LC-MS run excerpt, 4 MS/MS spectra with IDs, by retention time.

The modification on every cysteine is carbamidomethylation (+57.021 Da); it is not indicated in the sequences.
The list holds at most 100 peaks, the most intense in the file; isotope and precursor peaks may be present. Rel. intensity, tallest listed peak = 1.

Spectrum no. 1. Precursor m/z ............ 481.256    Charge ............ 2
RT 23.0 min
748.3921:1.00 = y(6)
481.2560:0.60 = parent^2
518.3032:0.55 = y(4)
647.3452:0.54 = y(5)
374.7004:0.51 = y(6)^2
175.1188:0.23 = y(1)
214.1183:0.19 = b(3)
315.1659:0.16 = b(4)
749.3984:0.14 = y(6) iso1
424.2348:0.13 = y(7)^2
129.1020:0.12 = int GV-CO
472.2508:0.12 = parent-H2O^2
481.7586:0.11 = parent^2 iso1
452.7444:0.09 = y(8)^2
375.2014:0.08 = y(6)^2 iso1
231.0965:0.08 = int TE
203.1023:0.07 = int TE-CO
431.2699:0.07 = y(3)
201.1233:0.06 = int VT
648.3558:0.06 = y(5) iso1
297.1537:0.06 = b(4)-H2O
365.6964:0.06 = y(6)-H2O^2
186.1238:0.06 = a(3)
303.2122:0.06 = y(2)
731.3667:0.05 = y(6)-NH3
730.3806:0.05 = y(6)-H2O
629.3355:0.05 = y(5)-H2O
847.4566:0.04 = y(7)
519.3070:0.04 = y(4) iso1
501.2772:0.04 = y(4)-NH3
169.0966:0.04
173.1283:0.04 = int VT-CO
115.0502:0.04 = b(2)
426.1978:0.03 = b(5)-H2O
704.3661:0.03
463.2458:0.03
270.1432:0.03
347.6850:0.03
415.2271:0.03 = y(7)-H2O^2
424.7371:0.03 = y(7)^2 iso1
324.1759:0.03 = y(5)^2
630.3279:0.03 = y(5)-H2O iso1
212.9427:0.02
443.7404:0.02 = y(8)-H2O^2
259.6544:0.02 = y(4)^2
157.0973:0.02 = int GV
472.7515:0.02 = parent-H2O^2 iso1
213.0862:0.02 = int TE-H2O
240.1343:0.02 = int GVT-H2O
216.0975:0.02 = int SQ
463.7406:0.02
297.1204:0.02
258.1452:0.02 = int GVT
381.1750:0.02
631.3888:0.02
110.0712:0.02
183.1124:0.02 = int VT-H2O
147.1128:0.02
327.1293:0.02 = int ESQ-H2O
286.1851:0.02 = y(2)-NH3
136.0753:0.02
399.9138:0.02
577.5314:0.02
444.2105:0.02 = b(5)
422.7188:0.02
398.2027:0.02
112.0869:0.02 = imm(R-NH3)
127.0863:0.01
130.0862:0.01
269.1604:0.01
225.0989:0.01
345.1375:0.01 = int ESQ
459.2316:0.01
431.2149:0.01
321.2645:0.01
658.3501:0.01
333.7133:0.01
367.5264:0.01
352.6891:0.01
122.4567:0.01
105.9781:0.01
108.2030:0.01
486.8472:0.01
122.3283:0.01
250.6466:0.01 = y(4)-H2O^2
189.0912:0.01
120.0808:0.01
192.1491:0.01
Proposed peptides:
1. GGVTESQKR	high
Share of listed intensity explained: 90%; Measured neutral mass: 960.497 Da; Cleavage: one end was not made by the enzyme; Order not shown by the fragments: none

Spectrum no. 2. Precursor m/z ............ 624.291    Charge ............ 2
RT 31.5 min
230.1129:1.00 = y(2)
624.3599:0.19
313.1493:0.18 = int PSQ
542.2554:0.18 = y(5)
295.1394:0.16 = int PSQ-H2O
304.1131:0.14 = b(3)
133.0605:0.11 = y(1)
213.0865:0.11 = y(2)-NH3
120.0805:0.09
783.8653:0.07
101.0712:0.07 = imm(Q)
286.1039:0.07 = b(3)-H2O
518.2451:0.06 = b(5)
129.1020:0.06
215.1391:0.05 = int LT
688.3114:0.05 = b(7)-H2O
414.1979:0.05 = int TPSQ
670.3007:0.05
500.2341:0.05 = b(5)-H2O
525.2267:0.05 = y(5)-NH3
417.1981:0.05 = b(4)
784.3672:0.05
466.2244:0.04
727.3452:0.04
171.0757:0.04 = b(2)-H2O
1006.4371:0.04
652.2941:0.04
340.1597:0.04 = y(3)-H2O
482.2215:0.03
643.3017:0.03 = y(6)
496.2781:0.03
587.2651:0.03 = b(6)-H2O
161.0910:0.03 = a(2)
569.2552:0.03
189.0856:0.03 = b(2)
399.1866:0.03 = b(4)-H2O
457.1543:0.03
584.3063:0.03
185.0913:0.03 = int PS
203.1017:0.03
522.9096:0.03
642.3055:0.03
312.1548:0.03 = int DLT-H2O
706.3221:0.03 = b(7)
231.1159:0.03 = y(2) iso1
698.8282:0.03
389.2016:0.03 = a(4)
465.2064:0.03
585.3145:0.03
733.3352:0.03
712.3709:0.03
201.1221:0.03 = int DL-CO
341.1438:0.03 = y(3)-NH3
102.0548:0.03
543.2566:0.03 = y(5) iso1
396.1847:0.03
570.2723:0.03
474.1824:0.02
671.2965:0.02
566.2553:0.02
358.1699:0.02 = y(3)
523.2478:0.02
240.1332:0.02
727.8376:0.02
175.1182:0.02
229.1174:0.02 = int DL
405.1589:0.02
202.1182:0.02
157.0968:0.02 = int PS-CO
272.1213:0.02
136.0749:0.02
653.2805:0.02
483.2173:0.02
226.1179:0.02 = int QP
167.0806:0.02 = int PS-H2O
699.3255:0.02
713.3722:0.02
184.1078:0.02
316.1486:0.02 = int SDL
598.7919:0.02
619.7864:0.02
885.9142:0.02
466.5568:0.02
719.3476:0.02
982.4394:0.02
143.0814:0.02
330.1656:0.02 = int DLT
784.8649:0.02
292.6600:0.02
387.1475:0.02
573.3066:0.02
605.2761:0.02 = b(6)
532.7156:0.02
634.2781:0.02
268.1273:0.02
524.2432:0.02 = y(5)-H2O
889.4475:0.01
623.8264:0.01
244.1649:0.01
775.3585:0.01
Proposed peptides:
1. TSDLTSTPSQPN	high
Share of listed intensity explained: 63%; Measured neutral mass: 1246.567 Da; Cleavage: one end was not made by the enzyme; Order not shown by the fragments: T1-S2, P8-S9

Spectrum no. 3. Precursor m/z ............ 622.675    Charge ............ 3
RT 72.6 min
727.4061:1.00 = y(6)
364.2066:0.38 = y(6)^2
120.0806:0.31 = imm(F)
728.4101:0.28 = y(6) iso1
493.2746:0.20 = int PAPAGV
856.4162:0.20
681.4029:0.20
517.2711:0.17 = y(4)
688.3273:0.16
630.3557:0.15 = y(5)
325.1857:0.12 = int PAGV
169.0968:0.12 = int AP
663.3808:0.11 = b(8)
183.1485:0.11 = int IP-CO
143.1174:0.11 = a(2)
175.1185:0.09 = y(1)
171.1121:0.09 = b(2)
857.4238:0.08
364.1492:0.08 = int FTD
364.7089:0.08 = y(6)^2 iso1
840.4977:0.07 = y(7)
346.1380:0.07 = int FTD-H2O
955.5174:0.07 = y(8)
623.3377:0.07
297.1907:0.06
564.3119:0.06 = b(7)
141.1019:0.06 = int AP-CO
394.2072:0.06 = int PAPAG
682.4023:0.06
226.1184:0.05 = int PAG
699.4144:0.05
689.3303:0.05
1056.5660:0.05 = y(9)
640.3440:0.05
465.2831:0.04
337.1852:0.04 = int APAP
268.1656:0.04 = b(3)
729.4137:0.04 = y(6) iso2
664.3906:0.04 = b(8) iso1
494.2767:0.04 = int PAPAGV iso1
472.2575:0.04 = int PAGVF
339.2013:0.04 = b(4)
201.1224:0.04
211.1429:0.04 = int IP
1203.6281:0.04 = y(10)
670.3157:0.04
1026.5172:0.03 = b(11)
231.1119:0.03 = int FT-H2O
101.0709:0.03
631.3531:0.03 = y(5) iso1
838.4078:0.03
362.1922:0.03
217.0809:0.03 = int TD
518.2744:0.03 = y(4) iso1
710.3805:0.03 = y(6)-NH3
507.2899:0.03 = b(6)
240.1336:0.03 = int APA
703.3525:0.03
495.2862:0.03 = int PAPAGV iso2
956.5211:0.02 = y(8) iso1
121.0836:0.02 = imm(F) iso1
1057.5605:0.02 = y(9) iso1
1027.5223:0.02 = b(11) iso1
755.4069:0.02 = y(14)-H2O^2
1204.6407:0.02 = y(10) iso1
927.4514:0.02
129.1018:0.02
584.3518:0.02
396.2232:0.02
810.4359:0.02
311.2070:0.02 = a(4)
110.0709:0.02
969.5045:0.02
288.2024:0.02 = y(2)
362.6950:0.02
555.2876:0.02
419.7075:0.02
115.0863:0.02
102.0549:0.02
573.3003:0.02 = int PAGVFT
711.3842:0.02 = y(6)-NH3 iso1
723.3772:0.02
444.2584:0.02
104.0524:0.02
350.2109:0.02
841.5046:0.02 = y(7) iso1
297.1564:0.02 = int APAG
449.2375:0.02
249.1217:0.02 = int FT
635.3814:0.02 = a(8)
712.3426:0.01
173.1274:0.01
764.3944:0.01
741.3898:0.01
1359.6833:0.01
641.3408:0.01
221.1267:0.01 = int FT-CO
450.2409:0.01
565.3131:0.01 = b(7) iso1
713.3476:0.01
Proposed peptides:
1. VAPAPAGVFTDIPIS(+27.99)NIR	fairly high
Share of listed intensity explained: 75%; Measured neutral mass: 1865.003 Da; Order not shown by the fragments: V1-A2, P5-A6, S15-N16

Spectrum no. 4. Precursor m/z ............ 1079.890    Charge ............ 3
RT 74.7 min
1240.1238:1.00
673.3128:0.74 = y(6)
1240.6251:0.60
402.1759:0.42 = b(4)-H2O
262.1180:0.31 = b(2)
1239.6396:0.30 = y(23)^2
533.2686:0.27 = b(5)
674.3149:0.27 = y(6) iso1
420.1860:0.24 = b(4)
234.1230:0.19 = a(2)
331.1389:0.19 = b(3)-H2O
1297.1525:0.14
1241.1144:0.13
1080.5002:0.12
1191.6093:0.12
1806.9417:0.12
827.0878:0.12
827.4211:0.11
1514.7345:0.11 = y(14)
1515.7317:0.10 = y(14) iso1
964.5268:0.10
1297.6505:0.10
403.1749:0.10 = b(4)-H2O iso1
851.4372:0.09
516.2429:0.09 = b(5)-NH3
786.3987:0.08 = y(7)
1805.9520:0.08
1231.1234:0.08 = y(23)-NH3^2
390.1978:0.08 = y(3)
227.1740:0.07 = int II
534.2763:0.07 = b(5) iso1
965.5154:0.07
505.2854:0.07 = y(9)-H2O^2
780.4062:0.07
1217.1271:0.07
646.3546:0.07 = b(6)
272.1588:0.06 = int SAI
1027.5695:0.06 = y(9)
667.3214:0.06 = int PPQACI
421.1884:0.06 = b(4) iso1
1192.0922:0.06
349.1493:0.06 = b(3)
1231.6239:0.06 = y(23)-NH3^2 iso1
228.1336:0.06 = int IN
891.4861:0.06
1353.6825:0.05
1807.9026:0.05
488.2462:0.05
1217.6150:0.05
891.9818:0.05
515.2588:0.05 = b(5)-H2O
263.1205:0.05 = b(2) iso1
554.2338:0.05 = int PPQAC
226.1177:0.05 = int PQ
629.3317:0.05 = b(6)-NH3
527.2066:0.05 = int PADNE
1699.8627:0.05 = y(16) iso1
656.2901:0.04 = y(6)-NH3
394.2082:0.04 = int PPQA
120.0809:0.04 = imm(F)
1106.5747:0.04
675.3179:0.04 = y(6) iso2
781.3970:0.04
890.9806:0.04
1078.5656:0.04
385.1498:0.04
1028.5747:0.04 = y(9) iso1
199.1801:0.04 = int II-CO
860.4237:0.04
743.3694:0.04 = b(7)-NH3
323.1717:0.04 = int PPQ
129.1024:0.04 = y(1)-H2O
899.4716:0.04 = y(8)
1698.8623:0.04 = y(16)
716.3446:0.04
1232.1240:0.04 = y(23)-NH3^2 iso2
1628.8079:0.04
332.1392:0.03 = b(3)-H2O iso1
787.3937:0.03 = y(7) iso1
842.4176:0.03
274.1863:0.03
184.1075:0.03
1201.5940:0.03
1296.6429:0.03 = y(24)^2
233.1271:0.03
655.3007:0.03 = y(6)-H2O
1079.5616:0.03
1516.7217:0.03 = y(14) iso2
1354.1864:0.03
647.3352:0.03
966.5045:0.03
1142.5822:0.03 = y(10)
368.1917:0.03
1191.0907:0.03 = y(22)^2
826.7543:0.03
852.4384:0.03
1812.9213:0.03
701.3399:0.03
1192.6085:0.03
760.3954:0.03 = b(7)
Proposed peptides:
1. NFSAIINPPQACILAIGAS(+27.99)EDKLIPADNEK	fairly high
Share of listed intensity explained: 56%; Measured neutral mass: 3236.648 Da; Order not shown by the fragments: N1-F2, P9-L14, A15-I16, G17-E20, P25-D27, N28-K30

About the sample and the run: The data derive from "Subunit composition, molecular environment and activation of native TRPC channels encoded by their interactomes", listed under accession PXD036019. Species listed for the study: Mus musculus and Rattus norvegicus. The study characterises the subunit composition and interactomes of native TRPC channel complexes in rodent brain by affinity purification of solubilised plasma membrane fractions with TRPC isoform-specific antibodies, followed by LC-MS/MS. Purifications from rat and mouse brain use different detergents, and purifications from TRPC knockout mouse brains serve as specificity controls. Brain plasma membrane-enriched fractions solubilised in ComplexioLyte CL-47 or CL-91; anti-TRPC antibody affinity purification on Dynabeads; SDS-PAGE, lanes split at 50 kDa, in-gel tryptic digest; nanoLC C18, positive-mode DDA on LTQ Orbitrap XL or Q Exactive HF-X. Experimental condition: material: brain plasma membrane-enriched fraction; genotype: TRPC1 knockout; treatment: affinity purification with anti-TRPC1 antibodies (1A+1B); extract: solubilised in ComplexioLyte CL-91. Digestion of the proteins employed trypsin.